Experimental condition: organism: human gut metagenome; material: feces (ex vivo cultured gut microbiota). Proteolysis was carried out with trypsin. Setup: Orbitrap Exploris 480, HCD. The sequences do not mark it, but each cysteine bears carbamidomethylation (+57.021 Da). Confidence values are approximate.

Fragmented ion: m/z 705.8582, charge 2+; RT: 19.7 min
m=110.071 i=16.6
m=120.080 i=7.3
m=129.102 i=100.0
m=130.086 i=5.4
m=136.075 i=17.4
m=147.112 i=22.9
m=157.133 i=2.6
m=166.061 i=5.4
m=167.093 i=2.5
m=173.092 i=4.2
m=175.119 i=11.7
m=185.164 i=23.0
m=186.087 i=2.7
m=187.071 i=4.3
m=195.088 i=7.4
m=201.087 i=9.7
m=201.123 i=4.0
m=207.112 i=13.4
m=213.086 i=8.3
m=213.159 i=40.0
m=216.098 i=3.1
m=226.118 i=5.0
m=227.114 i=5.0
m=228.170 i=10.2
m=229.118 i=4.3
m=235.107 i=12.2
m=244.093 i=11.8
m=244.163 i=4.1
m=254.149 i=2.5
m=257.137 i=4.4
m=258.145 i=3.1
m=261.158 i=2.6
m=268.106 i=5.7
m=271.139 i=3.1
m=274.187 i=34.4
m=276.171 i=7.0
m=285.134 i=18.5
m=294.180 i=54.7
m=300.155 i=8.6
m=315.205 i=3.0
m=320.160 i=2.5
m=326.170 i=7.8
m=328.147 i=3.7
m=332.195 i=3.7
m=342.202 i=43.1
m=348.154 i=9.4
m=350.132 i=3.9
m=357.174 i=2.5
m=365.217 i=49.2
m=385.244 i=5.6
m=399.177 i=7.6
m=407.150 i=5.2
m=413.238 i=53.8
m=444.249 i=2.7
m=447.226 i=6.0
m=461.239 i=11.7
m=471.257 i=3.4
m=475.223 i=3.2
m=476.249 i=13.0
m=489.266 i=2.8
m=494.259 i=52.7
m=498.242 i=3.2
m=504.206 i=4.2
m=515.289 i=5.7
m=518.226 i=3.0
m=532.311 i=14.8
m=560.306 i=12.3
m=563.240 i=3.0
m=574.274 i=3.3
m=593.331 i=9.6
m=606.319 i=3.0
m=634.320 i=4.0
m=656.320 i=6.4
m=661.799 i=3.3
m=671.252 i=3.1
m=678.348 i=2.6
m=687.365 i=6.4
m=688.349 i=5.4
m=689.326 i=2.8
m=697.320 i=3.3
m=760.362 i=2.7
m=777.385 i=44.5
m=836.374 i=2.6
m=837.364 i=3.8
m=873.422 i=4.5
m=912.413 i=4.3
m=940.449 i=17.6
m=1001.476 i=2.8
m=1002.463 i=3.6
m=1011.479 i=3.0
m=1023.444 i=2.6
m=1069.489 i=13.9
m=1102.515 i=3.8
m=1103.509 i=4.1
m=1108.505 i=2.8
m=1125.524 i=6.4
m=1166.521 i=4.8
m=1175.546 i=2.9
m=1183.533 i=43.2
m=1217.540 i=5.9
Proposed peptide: VKNEYPQYDVR - very high, 99%
Mods: none
Formula: C63H95N17O20
Share of listed intensity explained: 20%
Observed mass: 1409.702 Da
Identified fragments: y6 777.39, y9 1183.53, y2 274.19, y7 940.45, imm Y 136.08, y8 1069.49, y1 175.12, b2 228.17, y10²⁺ 656.32, b5 634.32, b4 471.26, a5 606.32, y6-NH3 760.36